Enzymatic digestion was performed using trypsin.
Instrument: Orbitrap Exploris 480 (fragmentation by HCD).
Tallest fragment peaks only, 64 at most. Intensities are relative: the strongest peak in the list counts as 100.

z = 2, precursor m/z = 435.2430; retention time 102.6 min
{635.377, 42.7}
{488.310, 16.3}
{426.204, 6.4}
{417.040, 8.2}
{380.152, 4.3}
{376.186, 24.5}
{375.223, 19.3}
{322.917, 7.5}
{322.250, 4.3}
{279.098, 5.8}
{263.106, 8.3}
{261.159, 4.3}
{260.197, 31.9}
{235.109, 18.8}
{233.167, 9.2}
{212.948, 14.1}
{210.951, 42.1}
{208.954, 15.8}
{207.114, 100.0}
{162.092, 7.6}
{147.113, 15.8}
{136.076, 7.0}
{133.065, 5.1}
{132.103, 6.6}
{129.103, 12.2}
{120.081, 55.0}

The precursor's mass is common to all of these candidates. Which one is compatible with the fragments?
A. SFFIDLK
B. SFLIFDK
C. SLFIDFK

Candidate A. Matched b and y ions stand at 6 for A, 3 for B and 1 for C.

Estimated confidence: 99%
Interpreted peaks: 120.081 = imm F; 129.103 = y1-H2O; 147.113 = y1; 207.114 = a2; 233.167 = internal-FI-CO; 235.109 = b2; 260.197 = y2; 261.159 = internal-FI; 375.223 = y3; 376.186 = internal-FID; 488.310 = y4; 635.377 = y5